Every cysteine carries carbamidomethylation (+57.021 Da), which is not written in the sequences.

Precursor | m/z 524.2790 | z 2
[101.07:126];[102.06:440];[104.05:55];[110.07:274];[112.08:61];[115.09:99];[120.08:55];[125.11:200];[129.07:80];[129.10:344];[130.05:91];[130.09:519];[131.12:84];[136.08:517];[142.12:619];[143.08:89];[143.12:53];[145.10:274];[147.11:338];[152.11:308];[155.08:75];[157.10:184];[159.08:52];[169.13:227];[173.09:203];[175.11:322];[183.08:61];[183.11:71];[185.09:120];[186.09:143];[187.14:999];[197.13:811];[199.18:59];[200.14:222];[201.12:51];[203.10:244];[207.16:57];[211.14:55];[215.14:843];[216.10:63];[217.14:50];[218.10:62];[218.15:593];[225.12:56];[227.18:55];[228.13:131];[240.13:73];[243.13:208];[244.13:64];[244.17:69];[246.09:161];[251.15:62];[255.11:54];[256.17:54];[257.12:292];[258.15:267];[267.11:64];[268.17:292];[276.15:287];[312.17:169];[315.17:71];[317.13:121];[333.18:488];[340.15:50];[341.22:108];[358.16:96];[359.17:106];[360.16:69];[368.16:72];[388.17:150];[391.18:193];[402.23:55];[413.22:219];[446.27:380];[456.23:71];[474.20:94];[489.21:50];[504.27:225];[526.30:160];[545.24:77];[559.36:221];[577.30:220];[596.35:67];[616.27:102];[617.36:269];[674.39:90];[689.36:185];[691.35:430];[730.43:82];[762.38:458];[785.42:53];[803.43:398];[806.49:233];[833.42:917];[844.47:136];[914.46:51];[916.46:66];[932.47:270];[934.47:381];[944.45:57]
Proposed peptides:
1. LTAANMLDAK: 99%
Modified residues: none
Monoisotopic mass: 1046.5430 Da
Bonds covered: 9 of 9
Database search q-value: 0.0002
Neutral mass: 1046.543 Da
Assignments: 147.11 (y1) | 218.15 (y2) | 333.18 (y3) | 446.27 (y4) | 577.30 (y5) | 691.35 (y6) | 762.38 (y7) | 833.42 (y8) | 934.47 (y9) | 215.14 (b2) | 129.10 (y1-H2O) | 130.09 (y1-NH3) | 200.14 (y2-H2O) | 201.12 (y2-NH3) | 315.17 (y3-H2O) | 916.46 (y9-H2O) | 197.13 (b2-H2O) | 268.17 (b3-H2O) | 187.14 (a2) | 244.13 (TAA internal) | 257.12 (AAN internal) | 317.13 (ANM internal) | 359.17 (NML internal) | 388.17 (AANM internal) | 474.20 (NMLD internal) | 104.05 (Imm-M)

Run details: The proteins were cleaved with trypsin. Mass spectrometer Q Exactive HF, fragmentation HCD.